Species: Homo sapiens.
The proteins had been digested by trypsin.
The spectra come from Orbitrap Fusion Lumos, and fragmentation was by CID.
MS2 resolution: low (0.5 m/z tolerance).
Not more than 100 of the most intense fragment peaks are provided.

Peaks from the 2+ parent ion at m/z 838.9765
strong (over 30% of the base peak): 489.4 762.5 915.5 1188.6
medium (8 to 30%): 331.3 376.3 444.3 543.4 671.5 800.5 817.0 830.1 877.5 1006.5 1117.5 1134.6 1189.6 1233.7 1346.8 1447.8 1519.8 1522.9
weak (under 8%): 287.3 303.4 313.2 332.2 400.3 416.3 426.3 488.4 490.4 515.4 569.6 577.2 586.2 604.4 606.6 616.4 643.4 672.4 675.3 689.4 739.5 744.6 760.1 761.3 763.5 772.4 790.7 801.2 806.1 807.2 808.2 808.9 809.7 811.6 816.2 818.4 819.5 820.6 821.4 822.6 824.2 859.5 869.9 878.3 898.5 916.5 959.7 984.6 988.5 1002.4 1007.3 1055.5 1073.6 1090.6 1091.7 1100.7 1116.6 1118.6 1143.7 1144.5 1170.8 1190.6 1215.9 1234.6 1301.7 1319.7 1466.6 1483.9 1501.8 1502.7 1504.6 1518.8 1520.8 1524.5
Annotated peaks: {"331.3": "b1", "376.3": "y1", "416.3": "a2", "444.3": "b2", "489.4": "y2", "490.4": "y2 13C", "515.4": "a3", "543.4": "b3", "604.4": "y3", "671.5": "b4", "672.4": "b4 13C", "675.3": "y4", "744.6": "y5-H2O", "762.5": "y5", "763.5": "y5 13C", "800.5": "b5", "830.1": "parent-H2O^2", "877.5": "y6", "878.3": "y6 13C", "915.5": "b6", "916.5": "b6 13C", "988.5": "y7-H2O", "1002.4": "b7", "1006.5": "y7", "1007.3": "y7 13C", "1055.5": "b8-H2O", "1073.6": "b8", "1116.6": "y8-H2O", "1117.5": "y8-NH3", "1118.6": "y8-NH3 13C", "1134.6": "y8", "1188.6": "b9", "1189.6": "b9 13C", "1233.7": "y9", "1234.6": "y9 13C", "1301.7": "b10", "1346.8": "y10"}
Possible sequences:
1. (tmt)-TLVQEDSADLK(tmt) (confidence 0.99)
Elemental formula: C67[13C]8H127N15[15N]2O25 | Error: -0.8 ppm | Intensity explained: 79% | Bond coverage: 10 of 10 | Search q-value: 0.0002 | Protein match: Microtubule cross-linking factor 2 (MTCL2, O94964) | Position in protein: 375-385 | Species: Homo sapiens | Order not shown by the fragments: none